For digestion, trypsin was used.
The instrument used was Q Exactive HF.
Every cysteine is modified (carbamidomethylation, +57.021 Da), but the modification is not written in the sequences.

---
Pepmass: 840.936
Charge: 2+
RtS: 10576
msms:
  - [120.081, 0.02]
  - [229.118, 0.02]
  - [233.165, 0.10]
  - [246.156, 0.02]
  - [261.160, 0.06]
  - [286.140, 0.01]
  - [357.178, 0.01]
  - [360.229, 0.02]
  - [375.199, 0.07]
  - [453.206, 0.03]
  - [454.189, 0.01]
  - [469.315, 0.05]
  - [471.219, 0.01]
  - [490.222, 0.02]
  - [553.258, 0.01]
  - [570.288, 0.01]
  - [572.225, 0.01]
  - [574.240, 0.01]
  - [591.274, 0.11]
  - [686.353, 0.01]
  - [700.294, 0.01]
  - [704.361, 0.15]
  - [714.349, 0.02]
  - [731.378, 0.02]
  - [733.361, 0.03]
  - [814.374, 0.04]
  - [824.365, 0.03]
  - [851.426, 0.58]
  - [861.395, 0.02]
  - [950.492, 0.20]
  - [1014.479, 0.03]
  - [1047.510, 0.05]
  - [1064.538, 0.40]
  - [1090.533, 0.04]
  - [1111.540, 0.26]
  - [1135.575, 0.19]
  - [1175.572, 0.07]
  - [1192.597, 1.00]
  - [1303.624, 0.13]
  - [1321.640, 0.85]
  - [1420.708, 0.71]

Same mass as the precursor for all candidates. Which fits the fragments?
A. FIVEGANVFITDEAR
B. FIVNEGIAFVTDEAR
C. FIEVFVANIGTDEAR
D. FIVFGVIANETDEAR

Choice A, FIVEGANVFITDEAR.

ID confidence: 99%
Peak identities: y2 (246.16); y3 (375.20); y4 (490.22); y5 (591.27); y6 (704.36); y7 (851.43); y8 (950.49); y9 (1064.54); y10 (1135.58); y11 (1192.60); y12 (1321.64); y13 (1420.71); b2 (261.16); b3 (360.23); b7 (731.38); y6-H2O (686.35); y9-NH3 (1047.51); y11-NH3 (1175.57); y12-H2O (1303.62); b7-NH3 (714.35); a2 (233.17); int VE (229.12); int VEG (286.14); int VEGA (357.18); immonium F (120.08)